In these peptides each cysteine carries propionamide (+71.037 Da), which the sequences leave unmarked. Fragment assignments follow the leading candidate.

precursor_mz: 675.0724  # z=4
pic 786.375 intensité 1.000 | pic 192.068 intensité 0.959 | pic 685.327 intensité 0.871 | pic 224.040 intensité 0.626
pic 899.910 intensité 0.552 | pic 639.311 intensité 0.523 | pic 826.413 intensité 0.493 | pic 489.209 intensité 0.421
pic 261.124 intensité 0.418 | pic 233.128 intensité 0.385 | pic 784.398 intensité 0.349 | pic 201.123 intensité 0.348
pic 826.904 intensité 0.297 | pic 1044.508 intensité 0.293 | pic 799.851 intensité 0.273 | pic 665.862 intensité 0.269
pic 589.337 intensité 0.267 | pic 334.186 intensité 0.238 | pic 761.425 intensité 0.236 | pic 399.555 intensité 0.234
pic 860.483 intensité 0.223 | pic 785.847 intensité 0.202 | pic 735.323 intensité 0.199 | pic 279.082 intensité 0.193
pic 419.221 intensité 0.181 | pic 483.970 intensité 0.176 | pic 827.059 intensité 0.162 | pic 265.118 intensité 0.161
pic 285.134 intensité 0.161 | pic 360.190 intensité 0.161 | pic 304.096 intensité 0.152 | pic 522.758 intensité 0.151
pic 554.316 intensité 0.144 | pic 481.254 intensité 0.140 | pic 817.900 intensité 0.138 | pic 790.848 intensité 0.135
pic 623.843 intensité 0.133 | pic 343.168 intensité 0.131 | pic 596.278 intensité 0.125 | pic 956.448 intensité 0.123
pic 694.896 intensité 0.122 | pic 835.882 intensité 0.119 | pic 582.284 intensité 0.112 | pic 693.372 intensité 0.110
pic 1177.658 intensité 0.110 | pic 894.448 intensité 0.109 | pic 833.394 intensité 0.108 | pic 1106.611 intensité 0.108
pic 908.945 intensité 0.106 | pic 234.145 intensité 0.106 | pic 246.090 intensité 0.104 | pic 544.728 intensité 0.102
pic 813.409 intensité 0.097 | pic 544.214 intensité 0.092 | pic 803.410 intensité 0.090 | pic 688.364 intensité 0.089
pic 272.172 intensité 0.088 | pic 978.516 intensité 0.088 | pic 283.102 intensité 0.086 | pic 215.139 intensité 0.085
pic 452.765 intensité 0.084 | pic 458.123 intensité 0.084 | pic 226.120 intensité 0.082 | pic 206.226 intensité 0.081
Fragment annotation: [(201.12, "b2"), (234.15, "y2"), (419.22, "y4"), (582.28, "y5"), (639.31, "y6"), (786.38, "y7"), (835.88, "b14^2"), (899.91, "b15^2"), (908.95, "y16^2"), (956.45, "b16^2")]
Assignment: SIEYCDVDHRLPGNQIFGYGQSK (90%)
Monoisotopic mass: 2696.2653 Da
Mass error: -1.8 ppm
Explained intensity: 22%
Bonds covered: 9 of 22
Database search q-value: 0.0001
From protein: RNA binding motif protein 6 (Rbm6, S4R1W5)
Position in protein: 403-425
Organism: Mus musculus
Neutral mass: 2696.260 Da

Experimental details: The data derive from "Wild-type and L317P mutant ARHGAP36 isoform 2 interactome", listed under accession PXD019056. Organism of origin: Mus musculus. Experimental condition: strain: NIH-3T3; material: fibroblast cells; treatment: retroviral transduction of ARHGAP36-LAP; time: 24 hours after transduction; medium: DMEM with 10% calf serum; extract: LAP tandem affinity purification (anti-GFP and S-protein beads), on-bead digest. The sample was digested using trypsin.